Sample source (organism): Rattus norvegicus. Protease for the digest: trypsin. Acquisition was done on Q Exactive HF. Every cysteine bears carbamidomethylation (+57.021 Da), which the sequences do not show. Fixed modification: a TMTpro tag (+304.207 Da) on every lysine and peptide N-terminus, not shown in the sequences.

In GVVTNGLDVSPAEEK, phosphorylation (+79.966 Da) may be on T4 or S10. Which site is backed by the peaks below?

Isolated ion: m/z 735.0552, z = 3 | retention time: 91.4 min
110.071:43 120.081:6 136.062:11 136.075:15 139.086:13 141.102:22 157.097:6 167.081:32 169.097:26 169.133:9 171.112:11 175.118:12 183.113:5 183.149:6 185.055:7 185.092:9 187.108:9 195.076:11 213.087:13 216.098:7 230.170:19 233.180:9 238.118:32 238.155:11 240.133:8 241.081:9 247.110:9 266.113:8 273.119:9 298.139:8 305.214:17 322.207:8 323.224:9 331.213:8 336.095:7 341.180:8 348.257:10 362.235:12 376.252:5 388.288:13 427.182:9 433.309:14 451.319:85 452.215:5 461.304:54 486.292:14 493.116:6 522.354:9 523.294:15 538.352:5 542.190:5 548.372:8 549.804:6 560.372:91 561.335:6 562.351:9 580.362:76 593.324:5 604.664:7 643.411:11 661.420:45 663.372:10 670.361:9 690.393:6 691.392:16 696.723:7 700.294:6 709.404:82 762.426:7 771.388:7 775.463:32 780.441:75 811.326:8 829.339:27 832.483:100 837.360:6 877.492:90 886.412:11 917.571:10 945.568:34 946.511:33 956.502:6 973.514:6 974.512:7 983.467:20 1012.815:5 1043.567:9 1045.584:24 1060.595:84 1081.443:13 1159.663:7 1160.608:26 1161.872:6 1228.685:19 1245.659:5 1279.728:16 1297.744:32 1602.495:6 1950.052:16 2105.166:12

The peptide is GVVTNGLDVS[+79.9663]PAEEK; the site is S10. Checked against b4 at 661.420, b6 at 832.483 and b8 at 1060.595: S10 fits, no fit for T4.

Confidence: 0.99
Fragment annotation: 832.483: b6; 560.372: b3; 877.492: y5; 451.319: y1; 1060.595: b8; 709.404: y3; 580.362: y2; 780.441: y4; 461.304: b2; 661.420: b4; 945.568: b7; 946.511: y6-H3PO4; 775.463: b5; 169.097: PA internal; 1160.608: y8-H3PO4; 1045.584: y7-H3PO4; 141.102: PA-CO internal; 1228.685: b10-H3PO4; 305.214: intact tag; 691.392: y3-H2O; 523.294: y7-H3PO4++; 433.309: a2; 362.235: b1; 171.112: GL internal; 643.411: b4-H2O; 917.571: a7; 427.182: PAEE internal; 1043.567: b8-NH3; 273.119: TNG internal; 562.351: y2-H2O; 298.139: PAE internal; 336.095: S[+79.9663]PA internal; 762.426: y4-H2O; 1159.663: b9; 216.098: TN internal